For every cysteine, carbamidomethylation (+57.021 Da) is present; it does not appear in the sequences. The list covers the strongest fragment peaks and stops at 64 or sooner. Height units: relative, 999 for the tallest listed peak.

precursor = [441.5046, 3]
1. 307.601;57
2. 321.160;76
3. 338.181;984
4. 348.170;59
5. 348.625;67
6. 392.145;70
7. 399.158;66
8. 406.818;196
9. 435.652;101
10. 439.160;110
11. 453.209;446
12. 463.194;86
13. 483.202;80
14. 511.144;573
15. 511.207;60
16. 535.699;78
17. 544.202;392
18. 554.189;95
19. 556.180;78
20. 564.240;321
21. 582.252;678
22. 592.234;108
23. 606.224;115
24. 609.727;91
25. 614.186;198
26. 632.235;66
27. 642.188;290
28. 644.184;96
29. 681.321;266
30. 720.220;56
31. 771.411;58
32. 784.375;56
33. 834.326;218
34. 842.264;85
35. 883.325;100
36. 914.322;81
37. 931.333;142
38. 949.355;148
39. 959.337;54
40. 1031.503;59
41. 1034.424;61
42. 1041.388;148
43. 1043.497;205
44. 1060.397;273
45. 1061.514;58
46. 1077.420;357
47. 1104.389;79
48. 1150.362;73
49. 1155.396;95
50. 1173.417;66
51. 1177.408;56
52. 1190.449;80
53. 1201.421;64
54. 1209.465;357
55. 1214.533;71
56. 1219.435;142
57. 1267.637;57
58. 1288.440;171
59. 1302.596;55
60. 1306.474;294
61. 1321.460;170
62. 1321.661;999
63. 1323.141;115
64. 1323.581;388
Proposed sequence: NMQDMVEDYR with a sodium ion in place of a proton (+21.982 Da) (unlocalised) [0.90]
Species: Homo sapiens
Assigned peaks:
ion	m/z
y2	338.181
y4	582.252
y3	453.209
y8	1077.420
y4-H2O	564.240
b5	642.188
y8-NH3	1060.397
y5	681.321
y7	949.355
y9-H2O	1190.449
y2-NH3	321.160

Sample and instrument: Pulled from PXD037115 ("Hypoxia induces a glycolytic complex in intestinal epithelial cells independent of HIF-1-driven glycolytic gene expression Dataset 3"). Material from Homo sapiens was analysed. Conditions of this sample: strain: Caco-2; material: cells. Digestion protease: trypsin. Measurements were performed with Q Exactive as the instrument. Fragment m/z values are singly charged equivalents where a charge could be assigned, and as recorded otherwise.